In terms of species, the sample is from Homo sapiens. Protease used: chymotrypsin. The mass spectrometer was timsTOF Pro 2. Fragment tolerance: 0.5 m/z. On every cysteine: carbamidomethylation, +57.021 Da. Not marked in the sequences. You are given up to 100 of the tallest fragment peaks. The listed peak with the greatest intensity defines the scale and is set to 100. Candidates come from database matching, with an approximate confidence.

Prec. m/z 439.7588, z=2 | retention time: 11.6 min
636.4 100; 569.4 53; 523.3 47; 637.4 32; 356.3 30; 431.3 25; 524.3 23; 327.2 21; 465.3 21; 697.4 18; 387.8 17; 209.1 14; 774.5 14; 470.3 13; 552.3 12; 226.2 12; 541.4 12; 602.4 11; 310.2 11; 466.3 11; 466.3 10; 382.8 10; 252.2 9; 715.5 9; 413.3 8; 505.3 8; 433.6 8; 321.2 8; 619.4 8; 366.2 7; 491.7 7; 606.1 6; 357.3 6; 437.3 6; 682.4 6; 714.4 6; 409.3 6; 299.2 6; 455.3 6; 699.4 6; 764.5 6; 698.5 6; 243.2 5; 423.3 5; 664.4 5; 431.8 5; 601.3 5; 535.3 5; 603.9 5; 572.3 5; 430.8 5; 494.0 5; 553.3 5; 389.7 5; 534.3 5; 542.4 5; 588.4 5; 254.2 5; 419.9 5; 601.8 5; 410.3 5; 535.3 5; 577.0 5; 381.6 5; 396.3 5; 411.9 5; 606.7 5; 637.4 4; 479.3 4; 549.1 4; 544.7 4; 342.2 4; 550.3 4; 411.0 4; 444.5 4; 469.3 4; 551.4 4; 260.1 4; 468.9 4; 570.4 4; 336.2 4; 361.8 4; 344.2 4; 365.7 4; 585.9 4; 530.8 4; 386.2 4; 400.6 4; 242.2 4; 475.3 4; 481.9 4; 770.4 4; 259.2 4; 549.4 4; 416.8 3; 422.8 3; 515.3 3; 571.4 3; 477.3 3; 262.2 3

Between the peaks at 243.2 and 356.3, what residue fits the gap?
The two peaks differ by 113.1; this matches leucine or isoleucine (L/I), residue mass 113.1.

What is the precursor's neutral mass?
877.503 Da [(m/z − 1.00728) × 2].

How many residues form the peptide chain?
It contains 8 residues.

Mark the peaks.
310.2  y2 +KY
409.3  y3 +V
466.3  y4 +G
523.3  y5 +G
636.4  y6 +L
764.5  y7 +K
382.8  y7^2
243.2  b2 +NK
356.3  b3 +L
413.3  b4 +G
470.3  b5 +G
569.4  b6 +V
697.4  b7 +K
505.3  y5-18
619.4  y6-17
226.2  b2-17
396.3  b4-17
552.3  b6-17
541.4  a6
357.3  b3+i
553.3  b6-17+i
570.4  b6+i
637.4  y6+i
698.5  b7+i

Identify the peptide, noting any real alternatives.
NKLGGVKY, probability 0.99

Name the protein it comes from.
Copper transport protein ATOX1 (ATOX1, O00244), residues 24 to 31.

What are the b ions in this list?
b2, b3, b4, b5, b6 and b7.

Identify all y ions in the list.
y2, y3, y4, y5, y6 and y7.

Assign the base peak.
m/z 636.4 is y6: the last 6 residues (LGGVKY), charge 1+.